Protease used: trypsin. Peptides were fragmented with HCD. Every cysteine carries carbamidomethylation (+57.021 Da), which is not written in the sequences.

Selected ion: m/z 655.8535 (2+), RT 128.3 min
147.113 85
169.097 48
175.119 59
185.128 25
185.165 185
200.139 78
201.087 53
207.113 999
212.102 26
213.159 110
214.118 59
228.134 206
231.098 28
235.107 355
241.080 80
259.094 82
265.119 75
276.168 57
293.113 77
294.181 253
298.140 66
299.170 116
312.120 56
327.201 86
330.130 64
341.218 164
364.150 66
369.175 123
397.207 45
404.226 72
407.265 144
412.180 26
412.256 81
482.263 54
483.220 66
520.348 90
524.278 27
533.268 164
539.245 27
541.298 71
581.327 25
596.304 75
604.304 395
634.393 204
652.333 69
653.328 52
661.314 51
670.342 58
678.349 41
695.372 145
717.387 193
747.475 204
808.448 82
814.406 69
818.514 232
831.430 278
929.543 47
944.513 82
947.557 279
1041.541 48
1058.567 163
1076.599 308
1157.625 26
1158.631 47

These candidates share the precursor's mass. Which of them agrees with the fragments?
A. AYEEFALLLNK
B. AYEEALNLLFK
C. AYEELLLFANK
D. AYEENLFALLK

Choose B, AYEEALNLLFK.

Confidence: high, 99%
Assignments: 147.113 y1, 185.128 int. AL, 200.139 int. LN-CO, 201.087 int. EA, 207.113 a2, 228.134 int. LN, 231.098 int. EE-CO, 235.107 b2, 241.080 int. EE-H2O, 259.094 int. EE, 265.119 int. YE-CO, 293.113 int. YE, 294.181 y2, 299.170 int. ALN, 312.120 int. EEA-H2O, 330.130 int. EEA, 341.218 int. LNL, 364.150 b3, 407.265 y3, 412.256 int. ALNL, 520.348 y4, 634.393 y5, 747.475 y6, 818.514 y7, 929.543 y8-H2O, 947.557 y8, 1076.599 y9
Probable co-eluting peptide: VINPAEAIVNLNLAEQTR/3 at m/z 655.70, with 175.119 y1, 213.159 b2, 276.168 y2, 327.201 b3, 404.226 y3, 533.268 y4, 604.304 y5, 695.372 b7, 717.387 y6, 831.430 y7, 944.513 y8, 1157.625 y10